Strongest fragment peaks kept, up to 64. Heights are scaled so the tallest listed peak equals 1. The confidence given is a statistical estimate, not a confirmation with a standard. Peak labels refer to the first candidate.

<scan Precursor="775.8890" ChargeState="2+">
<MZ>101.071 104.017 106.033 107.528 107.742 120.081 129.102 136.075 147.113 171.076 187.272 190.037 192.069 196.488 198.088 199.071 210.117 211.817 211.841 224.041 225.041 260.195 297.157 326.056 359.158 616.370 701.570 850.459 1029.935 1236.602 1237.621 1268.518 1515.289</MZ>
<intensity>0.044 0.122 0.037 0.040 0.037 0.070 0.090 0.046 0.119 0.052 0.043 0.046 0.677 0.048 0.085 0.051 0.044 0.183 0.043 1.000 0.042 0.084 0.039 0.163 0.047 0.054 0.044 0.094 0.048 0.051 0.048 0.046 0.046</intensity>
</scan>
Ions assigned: a1 = 101.07 | y1-H2O = 129.10 | imm. Y = 136.08 | y1 = 147.11 | b2-H2O = 198.09 | b2-NH3 = 199.07 | y2 = 260.20 | b3-H2O = 297.16 | y5 = 616.37 | y7 = 850.46 | y11 = 1236.60
Putative IDs:
1. QSVGDDVAYNVE(+14.02)LK (prob. 35%)
Precursor neutral mass: 1549.763 Da

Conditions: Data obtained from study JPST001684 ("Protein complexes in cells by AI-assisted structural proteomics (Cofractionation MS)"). organism=Bacillus subtilis subsp. subtilis str. 168. Conditions of this sample: strain: 168. The digest was prepared with trypsin. Measured on Q Exactive.